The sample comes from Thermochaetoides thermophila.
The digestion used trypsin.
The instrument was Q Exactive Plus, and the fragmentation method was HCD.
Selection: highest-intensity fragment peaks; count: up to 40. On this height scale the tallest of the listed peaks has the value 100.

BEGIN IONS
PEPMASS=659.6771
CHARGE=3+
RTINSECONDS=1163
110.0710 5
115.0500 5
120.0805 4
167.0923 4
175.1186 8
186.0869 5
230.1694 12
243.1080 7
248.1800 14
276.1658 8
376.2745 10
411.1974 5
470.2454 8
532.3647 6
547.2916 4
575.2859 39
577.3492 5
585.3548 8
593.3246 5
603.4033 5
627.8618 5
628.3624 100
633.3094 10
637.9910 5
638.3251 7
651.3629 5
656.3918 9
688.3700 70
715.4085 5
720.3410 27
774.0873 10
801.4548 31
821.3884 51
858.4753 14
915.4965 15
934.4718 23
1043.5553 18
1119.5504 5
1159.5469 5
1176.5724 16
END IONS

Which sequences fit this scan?
[TMT6plex]-ESELLGGQLTSYH[Carbamidomethyl]TR (probable, 90%)

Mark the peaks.
175.1186 is y_1, 276.1658 is y_2, 470.2454 is y_3, 633.3094 is y_4, 720.3410 is y_5, 821.3884 is y_6, 411.1974 is y_6++, 934.4718 is y_7, 1119.5504 is y_9, 1176.5724 is y_10, 575.2859 is b_3, 688.3700 is b_4, 801.4548 is b_5, 858.4753 is b_6, 915.4965 is b_7, 1043.5553 is b_8, 1159.5469 is y_10-NH3, 547.2916 is a_3, 115.0500 is GG internal, 186.0869 is GQ internal, 243.1080 is GGQ internal, 110.0710 is imm(H), 230.1694 is tag ion

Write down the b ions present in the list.
b3, b4, b5, b6, b7 and b8.

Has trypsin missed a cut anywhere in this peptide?
No missed cleavages.

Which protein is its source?
Cytochrome b-c1 complex subunit 2, mitochondrial (CTHT_0007240, G0RYM7, Chaetomium thermophilum), residues 101 to 115.